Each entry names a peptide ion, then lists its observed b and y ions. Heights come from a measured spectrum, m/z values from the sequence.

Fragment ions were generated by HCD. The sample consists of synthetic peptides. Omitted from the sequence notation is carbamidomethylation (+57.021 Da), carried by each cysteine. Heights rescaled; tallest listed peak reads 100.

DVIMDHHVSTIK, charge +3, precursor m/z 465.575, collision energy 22
147.113 2 <y_1>, 215.103 15 <b_2>, 328.187 3 <b_3>, 411.235 4 <y_7++>, 448.277 1 <y_4>, 468.749 5 <y_8++>, 534.269 26 <y_9++>, 547.345 1 <y_5>
590.811 100 <y_10++>, 684.404 2 <y_6>, 936.490 1 <y_8>

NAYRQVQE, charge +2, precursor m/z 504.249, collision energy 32
148.060 31 <y_1>, 186.087 33 <b_2>, 276.119 14 <y_2>, 317.159 13 <b_5++>, 349.151 9 <b_3>, 366.693 7 <b_6++>, 430.722 5 <b_7++>, 505.252 12 <b_4>
633.310 39 <b_5>, 659.347 32 <y_5>, 732.379 76 <b_6>, 822.410 100 <y_6>, 860.437 22 <b_7>, 893.448 20 <y_7>

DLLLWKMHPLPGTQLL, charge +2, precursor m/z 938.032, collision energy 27
132.102 4 <y_1>, 229.118 28 <b_2>, 245.186 5 <y_2>, 342.202 56 <b_3>, 373.245 4 <y_3>, 455.286 25 <b_4>, 624.352 4 <b_10++>, 628.366 100 <y_6>
641.366 13 <b_5>, 701.389 2 <b_12++>, 710.892 9 <y_12++>, 741.451 3 <y_7>, 751.913 2 <b_13++>, 767.434 12 <y_13++>, 815.942 24 <b_14++>, 823.976 7 <y_14++>
838.503 33 <y_8>, 872.484 30 <b_15++>, 880.518 7 <y_15++>, 900.501 14 <b_7>, 975.562 10 <y_9>, 1037.560 32 <b_8>, 1106.603 11 <y_10>, 1134.613 2 <b_9>
1234.698 12 <y_11>, 1247.697 48 <b_10>, 1401.771 3 <b_12>, 1420.777 8 <y_12>

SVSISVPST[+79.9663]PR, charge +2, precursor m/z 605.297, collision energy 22
175.119 3 <y_1>, 187.108 14 <b_2>, 272.172 8 <y_2>, 274.140 10 <b_3>, 319.139 1 <y_5++>, 387.224 8 <b_4>, 468.731 2 <y_8++>, 474.256 8 <b_5>
512.247 8 <y_9++>, 540.218 1 <y_4>, 573.324 7 <b_6>, 637.271 100 <y_5>, 736.339 15 <y_6>, 823.371 50 <y_7>, 936.455 9 <y_8>, 1023.487 22 <y_9>

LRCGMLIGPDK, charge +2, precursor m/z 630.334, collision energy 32
147.113 31 <y_1>, 262.140 10 <y_2>, 309.646 4 <b_5++>, 359.193 42 <y_3>, 366.188 5 <b_6++>, 416.214 100 <y_4>, 529.298 13 <y_5>, 573.792 4 <y_10++>
618.285 17 <b_5>, 642.382 6 <y_6>, 731.369 56 <b_6>, 830.444 4 <y_8>, 844.453 73 <b_7>, 901.475 73 <b_8>, 990.475 15 <y_9>, 1113.554 39 <b_10>

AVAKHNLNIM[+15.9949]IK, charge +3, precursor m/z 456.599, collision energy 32
147.113 34 <y_1>, 171.113 44 <b_2>, 242.150 2 <b_3>, 254.156 2 <b_5++>, 260.197 22 <y_2>, 311.177 31 <b_6++>, 367.719 4 <b_7++>, 370.245 2 <b_4>
407.232 33 <y_3>, 424.741 4 <b_8++>, 499.776 100 <y_8++>, 507.304 9 <b_5>, 520.316 22 <y_4>, 563.824 16 <y_9++>, 599.342 65 <y_10++>, 621.347 18 <b_6>
634.359 37 <y_5>, 648.876 13 <y_11++>, 747.443 23 <y_6>, 861.486 41 <y_7>, 998.545 19 <y_8>

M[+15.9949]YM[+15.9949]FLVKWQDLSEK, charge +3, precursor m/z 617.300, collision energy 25
147.113 21 <y_1>, 276.155 4 <y_2>, 311.106 23 <b_2>, 363.187 6 <y_3>, 453.222 10 <y_7++>, 458.141 15 <b_3>, 476.271 21 <y_4>, 517.269 48 <y_8++>
566.272 4 <b_8++>, 566.803 33 <y_9++>, 591.298 23 <y_5>, 605.210 6 <b_4>, 623.346 23 <y_10++>, 687.815 4 <b_10++>, 696.880 75 <y_11++>, 718.294 12 <b_5>
719.357 15 <y_6>, 770.397 100 <y_12++>, 817.362 15 <b_6>, 851.929 37 <y_13++>, 905.436 33 <y_7>, 945.457 2 <b_7>, 1033.531 10 <y_8>, 1132.600 2 <y_9>

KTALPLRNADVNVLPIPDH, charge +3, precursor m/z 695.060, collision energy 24
156.077 27 <y_1>, 368.156 100 <y_3>, 414.271 13 <b_4>, 540.812 13 <b_10++>, 578.293 60 <y_5>, 590.346 13 <b_11++>, 647.367 27 <b_12++>, 691.377 20 <y_6>
696.902 67 <b_13++>, 753.444 67 <b_14++>, 801.970 13 <b_15++>, 835.455 27 <y_15++>, 858.512 27 <b_16++>, 927.515 13 <y_17++>, 978.039 27 <y_18++>

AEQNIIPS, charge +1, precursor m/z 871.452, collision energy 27
201.087 4 <b_2>, 203.103 4 <y_2>, 316.187 3 <y_3>, 329.146 9 <b_3>, 443.188 24 <b_4>, 556.273 100 <b_5>, 669.357 42 <b_6>

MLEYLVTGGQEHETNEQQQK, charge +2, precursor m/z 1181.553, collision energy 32
245.132 35 <b_2>, 275.171 9 <y_2>, 374.174 67 <b_3>, 403.230 6 <y_3>, 531.289 11 <y_4>, 537.238 46 <b_4>, 650.322 32 <b_5>, 660.331 7 <y_5>
749.390 17 <b_6>, 756.837 7 <y_13++>, 774.374 12 <y_6>, 807.361 26 <y_14++>, 856.895 24 <y_15++>, 875.422 28 <y_7>, 913.437 20 <y_16++>, 994.969 23 <y_17++>
1004.464 20 <y_8>, 1059.490 13 <y_18++>, 1141.523 31 <y_9>, 1270.566 18 <y_10>, 1358.641 8 <b_12>, 1455.646 23 <y_12>, 1487.683 9 <b_13>, 1512.667 58 <y_13>
1613.715 100 <y_14>, 1702.774 5 <b_15>, 1712.783 35 <y_15>, 1825.868 16 <y_16>

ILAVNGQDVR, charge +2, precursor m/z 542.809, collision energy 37
175.119 20 <y_1>, 227.175 59 <b_2>, 274.187 100 <y_2>, 298.213 23 <b_3>, 389.214 4 <y_3>, 517.273 3 <y_4>, 574.294 18 <y_5>, 688.337 56 <y_6>
787.406 37 <y_7>, 858.443 99 <y_8>, 971.527 16 <y_9>

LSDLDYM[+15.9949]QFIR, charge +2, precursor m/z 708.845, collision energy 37
175.119 77 <y_1>, 201.123 100 <b_2>, 288.203 30 <y_2>, 316.150 84 <b_3>, 429.234 3 <b_4>, 435.271 33 <y_3>, 437.218 3 <y_6++>, 544.261 4 <b_5>
563.330 49 <y_4>, 710.365 27 <y_5>, 873.429 34 <y_6>, 988.456 40 <y_7>, 1101.540 10 <y_8>, 1216.567 9 <y_9>, 1303.599 9 <y_10>

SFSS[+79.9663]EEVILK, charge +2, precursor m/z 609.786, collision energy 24
147.113 20 <y_1>, 235.108 63 <b_2>, 260.197 27 <y_2>, 322.140 10 <b_3>, 373.281 21 <y_3>, 472.349 10 <y_4>, 492.736 16 <y_8++>, 566.270 21 <y_9++>
601.392 12 <y_5>, 730.435 10 <y_6>, 747.223 5 <b_6>, 846.292 5 <b_7>, 897.433 20 <y_7>, 959.376 7 <b_8>, 984.465 100 <y_8>, 1072.460 2 <b_9>